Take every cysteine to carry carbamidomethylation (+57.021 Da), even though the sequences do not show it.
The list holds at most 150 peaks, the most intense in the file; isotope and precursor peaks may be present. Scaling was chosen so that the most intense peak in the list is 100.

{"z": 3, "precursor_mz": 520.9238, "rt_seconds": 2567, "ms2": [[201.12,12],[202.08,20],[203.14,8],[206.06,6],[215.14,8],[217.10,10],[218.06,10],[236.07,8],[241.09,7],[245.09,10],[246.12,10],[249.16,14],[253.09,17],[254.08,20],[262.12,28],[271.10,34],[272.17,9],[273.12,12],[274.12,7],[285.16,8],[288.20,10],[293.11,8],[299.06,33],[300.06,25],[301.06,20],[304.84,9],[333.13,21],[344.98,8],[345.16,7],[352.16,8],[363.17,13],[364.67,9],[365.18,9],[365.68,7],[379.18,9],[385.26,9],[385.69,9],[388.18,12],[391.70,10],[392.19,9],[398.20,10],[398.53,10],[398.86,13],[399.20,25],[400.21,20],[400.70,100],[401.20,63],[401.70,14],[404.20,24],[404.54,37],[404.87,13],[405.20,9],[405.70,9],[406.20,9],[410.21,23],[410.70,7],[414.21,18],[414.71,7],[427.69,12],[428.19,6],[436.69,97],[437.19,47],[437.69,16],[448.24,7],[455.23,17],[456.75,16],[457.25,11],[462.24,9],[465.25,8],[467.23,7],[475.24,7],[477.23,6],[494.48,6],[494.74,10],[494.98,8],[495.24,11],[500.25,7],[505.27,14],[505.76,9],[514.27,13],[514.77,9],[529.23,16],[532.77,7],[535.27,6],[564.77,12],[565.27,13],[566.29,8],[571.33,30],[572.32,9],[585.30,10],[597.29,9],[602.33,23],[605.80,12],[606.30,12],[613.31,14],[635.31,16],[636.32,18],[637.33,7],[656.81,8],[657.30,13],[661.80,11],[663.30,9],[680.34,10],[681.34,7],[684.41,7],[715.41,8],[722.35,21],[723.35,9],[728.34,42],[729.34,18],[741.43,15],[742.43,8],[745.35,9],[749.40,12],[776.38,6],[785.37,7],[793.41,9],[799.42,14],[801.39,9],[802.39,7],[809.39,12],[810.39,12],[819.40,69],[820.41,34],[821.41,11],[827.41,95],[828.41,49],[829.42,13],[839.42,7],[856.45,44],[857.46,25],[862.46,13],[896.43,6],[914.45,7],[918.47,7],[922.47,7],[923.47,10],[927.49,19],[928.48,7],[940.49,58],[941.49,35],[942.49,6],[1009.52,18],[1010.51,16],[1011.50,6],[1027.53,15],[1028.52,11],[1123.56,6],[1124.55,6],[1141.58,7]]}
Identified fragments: [(203.14, "y2 +IA"), (262.12, "b2 +FN"), (363.17, "b3 +T"), (613.31, "b5 +IH"), (728.34, "b6 +D"), (364.67, "b6(2+)"), (827.41, "b7 +V"), (414.21, "b7(2+)"), (940.49, "b8 +I"), (1027.53, "b9 +S"), (514.27, "b9(2+)"), (1141.58, "b10 +N"), (245.09, "b2-NH3"), (345.16, "b3-H2O"), (809.39, "b7-H2O"), (923.47, "b8-NH3"), (462.24, "b8-NH3(2+)"), (1009.52, "b9-H2O"), (505.27, "b9-H2O(2+)"), (1123.56, "b10-H2O"), (352.16, "int HDV"), (465.25, "int IHDV"), (467.23, "int TIHD"), (414.71, "b7(2+) isotope"), (514.77, "b9(2+) isotope"), (729.34, "b6 isotope"), (828.41, "b7 isotope"), (829.42, "b7 2nd isotope"), (1010.51, "b9-H2O isotope"), (1028.52, "b9 isotope"), (1124.55, "b10-H2O isotope")]
Possible sequences: {"FNTIHDVISNCGIA": "99%"}
Chemical formula: C67H105N19O22S
Theoretical neutral mass: 1559.7402 Da
Mass error: +6.0 ppm
Share of listed intensity explained: 23%
Protein: Transferrin (LOC113509694, Q6UQ29)
Residues: 667-680
Observed mass: 1559.750 Da
Residues the ladder does not order: F1-N2, I4-H5, C11-G12, I13-A14

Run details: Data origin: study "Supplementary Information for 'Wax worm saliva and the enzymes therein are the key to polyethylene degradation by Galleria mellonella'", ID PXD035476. Sample source (organism): Galleria mellonella. Recorded for this sample: material: saliva; time: larva; medium: beeswax. Proteins were cut into peptides with trypsin. Source instrument: Q Exactive HF.